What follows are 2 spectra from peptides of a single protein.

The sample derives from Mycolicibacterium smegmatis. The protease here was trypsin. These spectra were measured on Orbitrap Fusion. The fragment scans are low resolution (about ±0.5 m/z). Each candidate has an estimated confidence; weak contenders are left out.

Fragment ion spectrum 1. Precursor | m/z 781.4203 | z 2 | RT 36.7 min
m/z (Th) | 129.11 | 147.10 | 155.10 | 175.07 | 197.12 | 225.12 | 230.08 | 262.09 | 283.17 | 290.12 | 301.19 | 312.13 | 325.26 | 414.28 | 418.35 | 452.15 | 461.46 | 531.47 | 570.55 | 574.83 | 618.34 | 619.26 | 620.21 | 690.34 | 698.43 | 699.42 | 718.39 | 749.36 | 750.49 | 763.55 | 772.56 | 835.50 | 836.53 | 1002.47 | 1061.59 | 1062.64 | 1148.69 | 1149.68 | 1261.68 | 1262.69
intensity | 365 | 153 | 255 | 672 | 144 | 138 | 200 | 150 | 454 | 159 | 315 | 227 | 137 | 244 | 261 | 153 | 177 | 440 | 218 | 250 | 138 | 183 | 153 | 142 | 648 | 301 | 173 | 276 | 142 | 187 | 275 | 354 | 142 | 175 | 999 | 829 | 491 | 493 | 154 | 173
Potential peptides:
- ATQLSPEHPVLVDR | confident, 99%
Ions assigned:
m/z 155.10: b2-H2O
m/z 175.07: y1
m/z 283.17: b3-H2O
m/z 290.12: y2
m/z 301.19: b3
m/z 414.28: b4
m/z 418.35: y7++
m/z 531.47: y9++
m/z 574.83: y10++
m/z 698.43: y6
m/z 699.42: y6 M+1
m/z 772.56: precursor-H2O++
m/z 835.50: y7
m/z 836.53: y7 M+1
m/z 1061.59: y9
m/z 1062.64: y9 M+1
m/z 1148.69: y10
m/z 1261.68: y11

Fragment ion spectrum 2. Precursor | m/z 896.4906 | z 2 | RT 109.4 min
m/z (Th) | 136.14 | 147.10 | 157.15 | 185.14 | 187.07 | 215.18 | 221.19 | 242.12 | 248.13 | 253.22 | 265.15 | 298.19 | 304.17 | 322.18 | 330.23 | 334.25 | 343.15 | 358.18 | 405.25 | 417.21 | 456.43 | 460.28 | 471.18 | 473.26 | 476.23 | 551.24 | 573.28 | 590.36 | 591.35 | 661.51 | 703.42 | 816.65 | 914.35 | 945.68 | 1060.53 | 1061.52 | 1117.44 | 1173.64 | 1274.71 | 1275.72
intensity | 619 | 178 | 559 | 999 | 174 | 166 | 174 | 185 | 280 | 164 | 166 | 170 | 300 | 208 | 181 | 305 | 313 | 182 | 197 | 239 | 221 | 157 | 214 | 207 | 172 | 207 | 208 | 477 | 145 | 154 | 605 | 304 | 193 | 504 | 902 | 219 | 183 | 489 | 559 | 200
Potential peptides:
- LAIGYTLDEILNDITK | confident, 99%
Ions assigned:
m/z 136.14: imm Y
m/z 147.10: y1
m/z 157.15: a2
m/z 185.14: b2
m/z 248.13: y2
m/z 298.19: b3
m/z 473.26: y8++
m/z 476.23: y4
m/z 573.28: y5-NH3
m/z 590.36: y5
m/z 703.42: y6
m/z 816.65: y7
m/z 945.68: y8
m/z 1060.53: y9
m/z 1061.52: y9 M+1
m/z 1173.64: y10
m/z 1274.71: y11
m/z 1275.72: y11 M+1

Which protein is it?
Carbamoyl phosphate synthase large chain (carB, A0QWS5).

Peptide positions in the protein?
LAIGYTLDEILNDITK (331-346), ATQLSPEHPVLVDR (755-768).

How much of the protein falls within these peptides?
In residues: 30 of 1115, or 3%.